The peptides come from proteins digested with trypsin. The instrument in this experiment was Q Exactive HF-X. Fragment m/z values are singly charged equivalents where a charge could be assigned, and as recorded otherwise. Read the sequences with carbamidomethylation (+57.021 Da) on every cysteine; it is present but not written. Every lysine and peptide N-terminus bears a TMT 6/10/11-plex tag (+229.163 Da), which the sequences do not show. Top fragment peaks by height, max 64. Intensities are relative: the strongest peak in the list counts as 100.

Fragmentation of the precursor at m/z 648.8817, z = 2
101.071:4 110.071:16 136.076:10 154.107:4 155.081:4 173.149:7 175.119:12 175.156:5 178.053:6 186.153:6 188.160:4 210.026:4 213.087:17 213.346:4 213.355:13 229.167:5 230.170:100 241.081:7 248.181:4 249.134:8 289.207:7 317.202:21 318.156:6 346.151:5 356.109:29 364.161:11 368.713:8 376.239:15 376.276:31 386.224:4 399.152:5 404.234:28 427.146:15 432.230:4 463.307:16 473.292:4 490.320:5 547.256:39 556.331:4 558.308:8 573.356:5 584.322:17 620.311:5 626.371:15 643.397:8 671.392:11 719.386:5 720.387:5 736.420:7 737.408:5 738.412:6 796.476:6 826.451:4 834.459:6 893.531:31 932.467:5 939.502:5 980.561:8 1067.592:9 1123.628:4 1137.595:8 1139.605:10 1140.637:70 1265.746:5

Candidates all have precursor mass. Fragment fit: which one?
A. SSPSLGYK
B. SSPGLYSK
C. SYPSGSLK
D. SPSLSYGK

The peptide is SSPGLYSK (B). Matches (b and y ions) = 6 for A, 11 for B, 3 for C and 4 for D.

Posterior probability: 0.99
Fragment ions: {"230.17": "whole tag", "376.28": "y1", "893.53": "y6", "404.23": "b2", "317.20": "b1", "463.31": "y2", "626.37": "y3", "376.24": "a2", "671.39": "b5", "136.08": "imm(Y)", "980.56": "y7", "643.40": "a5", "558.31": "b4", "289.21": "a1", "796.48": "y5", "834.46": "b6", "386.22": "b2-H2O", "473.29": "a3"}